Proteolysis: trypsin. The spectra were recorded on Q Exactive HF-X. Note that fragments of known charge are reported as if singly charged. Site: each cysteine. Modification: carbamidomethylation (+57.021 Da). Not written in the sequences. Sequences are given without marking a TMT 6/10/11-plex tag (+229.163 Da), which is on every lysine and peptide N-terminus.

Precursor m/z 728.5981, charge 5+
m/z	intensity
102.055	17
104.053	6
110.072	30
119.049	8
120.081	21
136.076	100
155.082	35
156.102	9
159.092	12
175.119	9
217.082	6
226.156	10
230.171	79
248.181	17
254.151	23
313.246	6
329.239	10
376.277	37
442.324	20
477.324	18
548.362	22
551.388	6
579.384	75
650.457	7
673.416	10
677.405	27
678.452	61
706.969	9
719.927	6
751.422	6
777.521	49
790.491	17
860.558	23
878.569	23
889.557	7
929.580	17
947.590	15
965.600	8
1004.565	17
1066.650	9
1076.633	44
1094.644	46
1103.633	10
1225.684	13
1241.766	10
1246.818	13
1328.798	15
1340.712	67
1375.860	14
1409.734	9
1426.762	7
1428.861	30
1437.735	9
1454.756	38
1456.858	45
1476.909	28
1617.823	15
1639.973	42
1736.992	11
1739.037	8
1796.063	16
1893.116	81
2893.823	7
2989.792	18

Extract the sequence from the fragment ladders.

The neutral mass calculated from the precursor m/z 728.5981 and charge 5+ is 3637.954 Da.

y series from the C-terminal end, starting value H2O + H+ (19.018):
y1 376.277: +357.259 = K(+229.16)
y2 477.324: +101.047 = T
y3 548.362: +71.038 = A
y4 677.405: +129.043 = E
y5 790.491: +113.086 = L/I
y6 889.557: +99.066 = V
y7 1246.818: +357.261 = K(+229.16)
y8 1375.860: +129.042 = E
y9 1476.909: +101.049 = T
y10 1639.973: +163.064 = Y
y11 1739.037: +99.064 = V
y12 1796.063: +57.026 = G
y13 1893.116: +97.053 = P
Subtracting the last y ion from MH+: 1745.85 = a gap that this step does not resolve

b ladder as read from the N-terminus, with a proton (1.007) as the base:
b1 329.239: +328.232 = V with the terminal +229.16
b2 442.324: +113.085 = L/I
b3 579.384: +137.060 = H
b4 678.452: +99.068 = V
b5 777.521: +99.069 = V
b6 878.569: +101.048 = T
b7 965.600: +87.031 = S
b8 1094.644: +129.044 = E
b9 1225.684: +131.040 = M
b10 1340.712: +115.028 = D
b11 1454.756: +114.044 = N
b12 1617.823: +163.067 = Y

The complement of y 1893.116 lies 129.03 from b 1617.823: E

The peptide that matches is VIHVVTSEMDNYEPGVYTEKVLEATK, with a calculated mass of 3637.952 Da. The steps do not tell L from I, so the letters chosen there are not shown by the ladders.

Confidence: 0.99
Peak labels:
  376.277 y1
  477.324 y2
  548.362 y3
  677.405 y4
  790.491 y5
  889.557 y6
  1246.818 y7
  1375.860 y8
  1476.909 y9
  1639.973 y10
  1739.037 y11
  1796.063 y12
  1893.116 y13
  329.239 b1
  442.324 b2
  579.384 b3
  678.452 b4
  777.521 b5
  878.569 b6
  965.600 b7
  1094.644 b8
  1225.684 b9
  1340.712 b10
  1454.756 b11
  1617.823 b12
  860.558 b6-H2O
  947.590 b7-H2O
  1076.633 b8-H2O
  1437.735 b11-NH3
  551.388 a3
  650.457 a4
  1066.650 a8
  1426.762 a11
  155.082 internal PG
  217.082 internal SE
  254.151 internal PGV
  751.422 internal YTEK
  102.055 imm E
  104.053 imm M
  110.072 imm H
  136.076 imm Y
  230.171 whole tag